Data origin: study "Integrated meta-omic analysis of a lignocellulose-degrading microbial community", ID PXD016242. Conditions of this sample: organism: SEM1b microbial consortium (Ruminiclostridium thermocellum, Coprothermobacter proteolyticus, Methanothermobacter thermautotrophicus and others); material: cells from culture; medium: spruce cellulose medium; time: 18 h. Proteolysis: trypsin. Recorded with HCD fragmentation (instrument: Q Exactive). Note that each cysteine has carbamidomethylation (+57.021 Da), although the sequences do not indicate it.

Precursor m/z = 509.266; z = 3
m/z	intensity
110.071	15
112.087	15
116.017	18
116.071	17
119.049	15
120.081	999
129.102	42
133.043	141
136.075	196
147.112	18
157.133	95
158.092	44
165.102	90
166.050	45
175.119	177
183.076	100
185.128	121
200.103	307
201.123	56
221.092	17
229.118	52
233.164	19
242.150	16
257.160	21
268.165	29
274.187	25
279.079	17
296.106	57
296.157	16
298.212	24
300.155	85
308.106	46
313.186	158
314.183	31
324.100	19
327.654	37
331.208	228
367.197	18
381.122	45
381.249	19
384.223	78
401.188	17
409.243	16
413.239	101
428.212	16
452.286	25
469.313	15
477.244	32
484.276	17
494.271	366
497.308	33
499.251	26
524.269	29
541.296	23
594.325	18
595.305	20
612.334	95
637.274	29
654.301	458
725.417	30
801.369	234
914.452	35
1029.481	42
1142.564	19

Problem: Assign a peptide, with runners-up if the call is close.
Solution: AQLALDIFCYGVR
Confidence: 99%
Lower-ranked matches: none found

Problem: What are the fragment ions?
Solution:
  120.081 immonium F
  654.301 y(5)
  494.271 y(4)
  200.103 b(2)
  801.369 y(6)
  331.208 y(3)
  136.075 immonium Y
  175.119 y(1)
  313.186 b(3)
  133.043 immonium C(cam)
  185.128 internal LA
  413.239 internal LALD
  183.076 b(2)-NH3
  157.133 internal LA-CO
  612.334 b(6)
  300.155 internal ALD
  384.223 b(4)
  296.106 internal CY-CO
  201.123 internal LD-CO
  229.118 internal LD
  308.106 internal FC
  381.122 internal CYG
  158.092 y(1)-NH3
  1029.481 y(8)
  327.654 y(5)²⁺
  914.452 y(7)
  497.308 b(5)
  477.244 y(4)-NH3
  314.183 y(3)-NH3
  725.417 b(7)
  637.274 y(5)-NH3
  274.187 y(2)
  298.212 internal LAL
  257.160 y(2)-NH3
  595.305 b(6)-NH3
  324.100 internal CY
  1142.564 y(9)
  367.197 b(4)-NH3
  594.325 b(6)-H2O
  221.092 internal YG
  401.188 y(6)²⁺
  242.150 internal QL
  296.157 b(3)-NH3
  469.313 a(5)
  112.087 immonium R-NH3

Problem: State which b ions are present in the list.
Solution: b2, b3, b4, b5, b6 and b7.

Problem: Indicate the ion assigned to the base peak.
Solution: m/z 120.081 is immonium F: the immonium ion of phenylalanine.

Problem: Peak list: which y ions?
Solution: y1, y2, y3, y4, y5, y6, y7, y8 and y9.

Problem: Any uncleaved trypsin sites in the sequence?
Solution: Missed sites: 0.